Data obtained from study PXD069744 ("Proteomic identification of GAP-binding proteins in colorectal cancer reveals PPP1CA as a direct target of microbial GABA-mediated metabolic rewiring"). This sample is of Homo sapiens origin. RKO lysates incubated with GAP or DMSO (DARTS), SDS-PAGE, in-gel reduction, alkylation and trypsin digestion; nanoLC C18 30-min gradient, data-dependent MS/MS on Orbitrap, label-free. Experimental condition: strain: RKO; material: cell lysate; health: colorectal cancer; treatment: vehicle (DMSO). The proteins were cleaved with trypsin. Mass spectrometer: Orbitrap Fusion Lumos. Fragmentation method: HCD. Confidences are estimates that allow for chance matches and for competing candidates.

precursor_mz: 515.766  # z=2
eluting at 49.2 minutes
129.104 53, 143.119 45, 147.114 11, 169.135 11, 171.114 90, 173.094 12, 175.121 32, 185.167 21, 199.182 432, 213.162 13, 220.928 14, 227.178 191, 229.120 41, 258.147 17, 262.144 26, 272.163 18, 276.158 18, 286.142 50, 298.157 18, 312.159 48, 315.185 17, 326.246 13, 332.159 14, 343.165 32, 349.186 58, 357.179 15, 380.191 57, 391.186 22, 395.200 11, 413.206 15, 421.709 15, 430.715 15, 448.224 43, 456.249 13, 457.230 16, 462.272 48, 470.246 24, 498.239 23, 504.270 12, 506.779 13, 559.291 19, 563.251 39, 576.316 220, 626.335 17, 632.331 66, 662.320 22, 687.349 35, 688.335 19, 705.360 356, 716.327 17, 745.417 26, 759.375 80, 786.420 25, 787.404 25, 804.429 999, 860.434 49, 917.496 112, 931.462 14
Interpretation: VATPVDWKD, probability 90%
PTMs: none
Chemical formula: C47H71N11O15
Source protein: Peroxiredoxin-6 (PRDX6, P30041)
Position in protein: 175-183
Neutral mass: 1029.517 Da
Residues the ladder does not order: K8-D9
Annotation:
b2 171.114
y6 759.375
y6²⁺ 380.191
a2 143.119
y3 448.224
y4 563.251
y2 262.144
y5 662.320
b3 272.163
y8-H2O²⁺ 457.230
y7-H2O²⁺ 421.709
y7²⁺ 430.715
y8 931.462